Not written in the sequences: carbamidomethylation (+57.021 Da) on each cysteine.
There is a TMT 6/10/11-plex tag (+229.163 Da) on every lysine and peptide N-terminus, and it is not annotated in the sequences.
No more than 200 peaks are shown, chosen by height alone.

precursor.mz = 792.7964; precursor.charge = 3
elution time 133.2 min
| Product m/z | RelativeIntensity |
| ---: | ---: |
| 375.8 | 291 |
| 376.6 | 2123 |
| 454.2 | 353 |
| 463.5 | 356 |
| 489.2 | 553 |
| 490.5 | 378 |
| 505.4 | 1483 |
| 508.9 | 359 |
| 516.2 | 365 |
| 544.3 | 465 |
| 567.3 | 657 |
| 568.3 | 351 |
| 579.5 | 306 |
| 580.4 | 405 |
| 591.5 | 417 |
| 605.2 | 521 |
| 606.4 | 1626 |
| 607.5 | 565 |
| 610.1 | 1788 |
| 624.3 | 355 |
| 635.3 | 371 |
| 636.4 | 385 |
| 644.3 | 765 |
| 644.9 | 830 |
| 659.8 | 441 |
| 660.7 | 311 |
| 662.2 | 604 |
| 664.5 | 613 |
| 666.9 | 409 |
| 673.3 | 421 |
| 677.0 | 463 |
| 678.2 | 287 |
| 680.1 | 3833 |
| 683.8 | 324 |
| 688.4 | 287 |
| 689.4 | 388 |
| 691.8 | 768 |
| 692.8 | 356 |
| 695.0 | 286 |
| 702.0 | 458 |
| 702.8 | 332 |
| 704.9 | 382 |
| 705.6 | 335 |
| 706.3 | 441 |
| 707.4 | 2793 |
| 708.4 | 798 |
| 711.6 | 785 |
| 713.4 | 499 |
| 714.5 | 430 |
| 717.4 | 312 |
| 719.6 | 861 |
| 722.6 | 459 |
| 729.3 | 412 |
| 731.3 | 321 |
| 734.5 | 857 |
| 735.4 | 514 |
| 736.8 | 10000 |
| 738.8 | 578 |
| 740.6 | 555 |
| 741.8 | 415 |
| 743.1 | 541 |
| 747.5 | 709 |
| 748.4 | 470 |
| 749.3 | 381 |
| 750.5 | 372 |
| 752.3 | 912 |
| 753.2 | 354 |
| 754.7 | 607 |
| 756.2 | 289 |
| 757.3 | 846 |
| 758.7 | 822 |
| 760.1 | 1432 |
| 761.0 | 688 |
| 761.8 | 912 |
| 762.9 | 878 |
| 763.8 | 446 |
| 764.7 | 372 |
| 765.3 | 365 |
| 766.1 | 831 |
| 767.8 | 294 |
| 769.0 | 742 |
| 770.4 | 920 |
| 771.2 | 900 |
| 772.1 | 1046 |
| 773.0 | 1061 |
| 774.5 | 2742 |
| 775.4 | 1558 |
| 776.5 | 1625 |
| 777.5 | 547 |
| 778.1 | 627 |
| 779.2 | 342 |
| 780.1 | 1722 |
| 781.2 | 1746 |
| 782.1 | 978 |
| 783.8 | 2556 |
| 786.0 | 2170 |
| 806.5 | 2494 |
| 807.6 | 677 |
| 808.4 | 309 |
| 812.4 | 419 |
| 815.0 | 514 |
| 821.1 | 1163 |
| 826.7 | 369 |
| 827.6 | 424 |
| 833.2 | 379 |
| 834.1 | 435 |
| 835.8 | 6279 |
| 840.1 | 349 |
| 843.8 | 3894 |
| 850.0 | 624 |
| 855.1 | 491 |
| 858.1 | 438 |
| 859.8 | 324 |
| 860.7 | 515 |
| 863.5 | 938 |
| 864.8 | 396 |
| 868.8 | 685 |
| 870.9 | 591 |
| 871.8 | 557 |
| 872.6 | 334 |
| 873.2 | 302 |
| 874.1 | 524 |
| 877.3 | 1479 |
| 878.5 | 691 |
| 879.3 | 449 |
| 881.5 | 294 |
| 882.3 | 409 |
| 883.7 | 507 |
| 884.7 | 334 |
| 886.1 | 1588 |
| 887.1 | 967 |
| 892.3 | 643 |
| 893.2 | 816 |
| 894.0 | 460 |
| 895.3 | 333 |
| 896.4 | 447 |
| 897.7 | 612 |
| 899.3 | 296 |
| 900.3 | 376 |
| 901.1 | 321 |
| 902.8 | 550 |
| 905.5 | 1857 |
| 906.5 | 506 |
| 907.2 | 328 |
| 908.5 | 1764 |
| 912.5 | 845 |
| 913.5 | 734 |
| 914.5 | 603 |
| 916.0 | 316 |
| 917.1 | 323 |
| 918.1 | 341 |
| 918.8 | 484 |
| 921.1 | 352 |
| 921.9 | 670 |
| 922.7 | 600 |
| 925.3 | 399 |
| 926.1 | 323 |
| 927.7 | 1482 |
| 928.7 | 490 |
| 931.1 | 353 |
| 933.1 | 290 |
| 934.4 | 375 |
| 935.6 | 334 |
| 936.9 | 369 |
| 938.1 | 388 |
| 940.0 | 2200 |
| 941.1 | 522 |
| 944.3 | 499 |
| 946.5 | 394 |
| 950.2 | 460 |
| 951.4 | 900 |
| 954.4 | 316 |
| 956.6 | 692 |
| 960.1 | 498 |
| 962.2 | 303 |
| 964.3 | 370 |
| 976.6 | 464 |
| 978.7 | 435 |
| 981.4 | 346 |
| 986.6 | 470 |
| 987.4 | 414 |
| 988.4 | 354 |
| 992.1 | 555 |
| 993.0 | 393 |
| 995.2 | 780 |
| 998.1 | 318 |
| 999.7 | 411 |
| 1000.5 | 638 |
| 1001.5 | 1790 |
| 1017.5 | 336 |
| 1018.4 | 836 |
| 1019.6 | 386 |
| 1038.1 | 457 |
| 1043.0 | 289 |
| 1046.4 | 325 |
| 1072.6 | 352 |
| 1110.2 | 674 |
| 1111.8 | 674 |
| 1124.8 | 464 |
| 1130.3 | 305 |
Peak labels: 505.4 y2 | 606.4 y3 | 707.4 y4 | 806.5 y5 | 905.5 y6 | 610.1 y9^2 | 680.1 b9^2 | 736.8 b10^2 | 786.0 b11^2 | 835.8 b12^2 | 886.1 b13^2 | 927.7 b14-H2O^2 | 1001.5 b15^2 or y7-NH3 | 607.5 y3 iso1 | 708.4 y4 iso1 | 807.6 y5 iso1 | 906.5 y6 iso1
Likeliest peptide: KGWGEAAEALVVTTEK
ID confidence: 99%
Alternatives: none
Mods: only the fixed ones
Molecular formula: C99[13C]12H181N22[15N]3O31
Explained intensity: 27%
Bonds covered: 7 of 15
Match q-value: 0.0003
From protein: Protein sidekick-2 (SDK2, Q58EX2)
Organism: Homo sapiens
Precursor neutral mass: 2375.367 Da

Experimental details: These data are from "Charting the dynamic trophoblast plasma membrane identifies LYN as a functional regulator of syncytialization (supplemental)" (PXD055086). Sampled organism(s): Homo sapiens. Experimental condition: extract: streptavidin enrichment of proximity-biotinylated plasma membrane proteins. Digested with trypsin. Instrument and fragmentation method: Orbitrap Fusion Lumos, CID. Fragments were measured at unit resolution, so match them within 0.5 m/z.